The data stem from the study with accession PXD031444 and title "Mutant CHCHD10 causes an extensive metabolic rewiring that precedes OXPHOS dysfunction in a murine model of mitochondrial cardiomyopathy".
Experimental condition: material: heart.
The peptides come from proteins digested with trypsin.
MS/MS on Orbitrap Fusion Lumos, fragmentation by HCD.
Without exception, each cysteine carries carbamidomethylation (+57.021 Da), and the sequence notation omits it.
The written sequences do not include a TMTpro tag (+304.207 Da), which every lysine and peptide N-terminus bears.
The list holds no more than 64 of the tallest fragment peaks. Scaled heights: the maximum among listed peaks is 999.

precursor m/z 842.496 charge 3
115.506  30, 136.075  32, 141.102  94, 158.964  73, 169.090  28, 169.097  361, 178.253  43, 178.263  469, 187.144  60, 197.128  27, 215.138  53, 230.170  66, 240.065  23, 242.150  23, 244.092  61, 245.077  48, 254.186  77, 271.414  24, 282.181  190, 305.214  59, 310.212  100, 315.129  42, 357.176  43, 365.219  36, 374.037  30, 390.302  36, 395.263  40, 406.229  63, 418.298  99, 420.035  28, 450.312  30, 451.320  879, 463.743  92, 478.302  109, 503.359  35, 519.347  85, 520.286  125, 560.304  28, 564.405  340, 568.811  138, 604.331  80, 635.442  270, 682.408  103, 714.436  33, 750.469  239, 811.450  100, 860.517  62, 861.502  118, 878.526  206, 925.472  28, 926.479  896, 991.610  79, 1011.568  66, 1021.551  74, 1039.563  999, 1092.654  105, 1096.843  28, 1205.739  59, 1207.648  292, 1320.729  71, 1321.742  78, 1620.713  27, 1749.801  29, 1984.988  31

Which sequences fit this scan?
* ITYEDLPAIITIQDAIK (prob. 99%)

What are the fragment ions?
imm. Y 136.075, internal PA-CO 141.102, internal PA 169.097, internal IT-CO 187.144, internal IT-H2O 197.128, internal IT 215.138, internal IQ 242.150, internal QD 244.092, internal ED 245.077, internal LPA 282.181, cleaved tag 305.214, internal QDA 315.129, internal IQD 357.176, a1 390.302, internal LPAI 395.263, b1 418.298, y1 451.320, b2 519.347, y2 564.405, y3 635.442, b3 682.408, y4 750.469, b4 811.450, y5-H2O 860.517, y5-NH3 861.502, y5 878.526, b5 926.479, y6 991.610, a6 1011.568, b6-H2O 1021.551, b6 1039.563, y7 1092.654, y8 1205.739, b8 1207.648, b9 1320.729, b9 M+1 1321.742

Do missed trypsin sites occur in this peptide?
No missed cleavages.

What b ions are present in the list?
b1, b2, b3, b4, b5, b6, b8 and b9.

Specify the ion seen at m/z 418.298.
The peak at m/z 418.298 comes from b1, that is, the first residue (I), charge 1+.